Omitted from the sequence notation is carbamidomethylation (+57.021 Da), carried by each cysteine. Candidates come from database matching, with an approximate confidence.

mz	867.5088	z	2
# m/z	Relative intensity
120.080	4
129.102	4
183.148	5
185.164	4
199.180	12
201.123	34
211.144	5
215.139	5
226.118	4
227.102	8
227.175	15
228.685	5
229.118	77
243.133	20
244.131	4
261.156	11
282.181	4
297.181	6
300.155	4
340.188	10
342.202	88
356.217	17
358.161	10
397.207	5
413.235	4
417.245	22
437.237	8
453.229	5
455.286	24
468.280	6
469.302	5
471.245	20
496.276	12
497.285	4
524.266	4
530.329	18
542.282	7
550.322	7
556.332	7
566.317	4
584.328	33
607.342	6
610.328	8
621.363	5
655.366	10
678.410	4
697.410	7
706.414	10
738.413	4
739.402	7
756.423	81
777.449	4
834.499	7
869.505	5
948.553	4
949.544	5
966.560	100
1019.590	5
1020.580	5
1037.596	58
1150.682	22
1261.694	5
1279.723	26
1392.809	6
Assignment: DLLIEIAPIPEIGVNK
Confidence in the match: uncertain, 50%
Competing matches: DLLIEIAPLPEIGVNK - uncertain, 50%
These differ only by I and L, which have the same mass.
Measured neutral mass: 1733.003 Da
Assignments (top candidate): y2 at 261.156, y4 at 417.245, y5 at 530.329, y7 at 756.423, y8 at 869.505, y9 at 966.560, y10 at 1037.596, y11 at 1150.682, y12 at 1279.723, y13 at 1392.809, b2 at 229.118, b3 at 342.202, b4 at 455.286, b5 at 584.328, b6 at 697.410, y1-H2O at 129.102, y2-NH3 at 244.131, y7-H2O at 738.413, y7-NH3 at 739.402, y9-H2O at 948.553, y10-H2O at 1019.590, y10-NH3 at 1020.580, b5-H2O at 566.317, a2 at 201.123, a5 at 556.332, int. PI-CO at 183.148, int. LL-CO at 199.180, int. PI at 211.144, int. IE-CO at 215.139, int. PE at 227.102, int. LL at 227.175, int. IE at 243.133, int. IAP at 282.181, int. EIG at 300.155, int. IPE at 340.188, int. LIE at 356.217, int. PEIG at 397.207, int. PIPE at 437.237, int. LLIE at 469.302, int. PEIGV at 496.276, int. PIPEI at 550.322, int. PIPEIG at 607.342

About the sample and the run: Proteolytic enzyme: trypsin. MS/MS on Q Exactive HF, fragmentation by HCD.